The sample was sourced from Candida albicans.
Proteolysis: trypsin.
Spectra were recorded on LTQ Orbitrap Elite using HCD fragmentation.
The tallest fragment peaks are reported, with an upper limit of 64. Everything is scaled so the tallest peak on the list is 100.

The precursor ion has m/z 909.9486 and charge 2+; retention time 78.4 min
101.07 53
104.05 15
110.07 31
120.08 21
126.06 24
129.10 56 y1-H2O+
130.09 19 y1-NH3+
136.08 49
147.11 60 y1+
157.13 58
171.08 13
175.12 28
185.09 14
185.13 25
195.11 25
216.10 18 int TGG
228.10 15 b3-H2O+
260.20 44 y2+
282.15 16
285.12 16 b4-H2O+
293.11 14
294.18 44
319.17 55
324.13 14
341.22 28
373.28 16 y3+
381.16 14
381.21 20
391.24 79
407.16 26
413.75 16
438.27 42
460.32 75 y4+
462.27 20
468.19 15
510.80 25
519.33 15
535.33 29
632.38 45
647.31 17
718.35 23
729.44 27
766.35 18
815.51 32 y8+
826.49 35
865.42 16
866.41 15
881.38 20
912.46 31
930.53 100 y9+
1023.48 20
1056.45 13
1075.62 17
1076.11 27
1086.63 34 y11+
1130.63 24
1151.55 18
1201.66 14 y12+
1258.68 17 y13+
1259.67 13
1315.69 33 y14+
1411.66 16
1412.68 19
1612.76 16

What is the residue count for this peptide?
Peptide length = 21 residues.

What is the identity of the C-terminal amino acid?
Residue: lysine (K).

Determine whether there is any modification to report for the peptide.
Yes, the peptide carries deamidation on N13.

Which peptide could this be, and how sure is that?
GSTGGGSGGDGVN(+0.98)GNAISILK (confidence 98%)